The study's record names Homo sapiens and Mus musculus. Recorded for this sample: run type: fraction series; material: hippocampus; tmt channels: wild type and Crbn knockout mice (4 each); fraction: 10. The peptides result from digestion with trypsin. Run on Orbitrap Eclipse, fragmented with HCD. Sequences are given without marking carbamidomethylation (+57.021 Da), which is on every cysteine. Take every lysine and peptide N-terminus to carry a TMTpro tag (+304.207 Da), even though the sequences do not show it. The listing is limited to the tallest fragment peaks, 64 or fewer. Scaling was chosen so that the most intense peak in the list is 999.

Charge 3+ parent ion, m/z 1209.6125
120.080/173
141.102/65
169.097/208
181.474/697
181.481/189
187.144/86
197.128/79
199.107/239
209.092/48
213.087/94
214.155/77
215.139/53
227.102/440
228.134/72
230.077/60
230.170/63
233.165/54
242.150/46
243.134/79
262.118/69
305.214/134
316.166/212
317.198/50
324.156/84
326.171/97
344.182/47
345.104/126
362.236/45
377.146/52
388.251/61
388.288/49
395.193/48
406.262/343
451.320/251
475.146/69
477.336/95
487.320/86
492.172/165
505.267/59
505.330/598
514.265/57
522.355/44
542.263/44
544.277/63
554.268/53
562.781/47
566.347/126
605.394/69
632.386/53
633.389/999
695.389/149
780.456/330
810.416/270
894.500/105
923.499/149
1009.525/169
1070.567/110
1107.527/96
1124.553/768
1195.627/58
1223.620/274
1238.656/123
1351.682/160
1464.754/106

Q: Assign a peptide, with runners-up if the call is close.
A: TVQFNDDVQIETIEPEPEPAFIDEDK
Confidence: near certain

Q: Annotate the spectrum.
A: 120.080 (immonium F) | 141.102 (internal PA-CO) | 169.097 (internal PA) | 187.144 (internal TI-CO) | 197.128 (internal TI-H2O) | 199.107 (internal EP-CO) | 209.092 (internal EP-H2O) | 214.155 (internal QI-CO) | 215.139 (internal TI) | 227.102 (internal EP) | 228.134 (internal VQ) | 230.077 (internal ND) | 242.150 (internal QI) | 243.134 (internal IE) | 262.118 (internal FN) | 305.214 (whole tag) | 316.166 (internal PAF) | 324.156 (internal PEP) | 326.171 (internal IET-H2O) | 344.182 (internal IET) | 345.104 (internal NDD) | 377.146 (internal FND) | 395.193 (internal PEPA) | 406.262 (b1) | 451.320 (y1) | 477.336 (a2) | 487.320 (b2-H2O) | 492.172 (internal FNDD) | 505.330 (b2) | 542.263 (internal PEPAF) | 544.277 (internal PAFID) | 566.347 (y2) | 605.394 (a3) | 633.389 (b3) | 695.389 (y3) | 780.456 (b4) | 810.416 (y4) | 894.500 (b5) | 923.499 (y5) | 1009.525 (b6) | 1070.567 (y6) | 1107.527 (b7-NH3) | 1124.553 (b7) | 1195.627 (a8) | 1223.620 (b8) | 1238.656 (y8) | 1351.682 (b9) | 1464.754 (b10)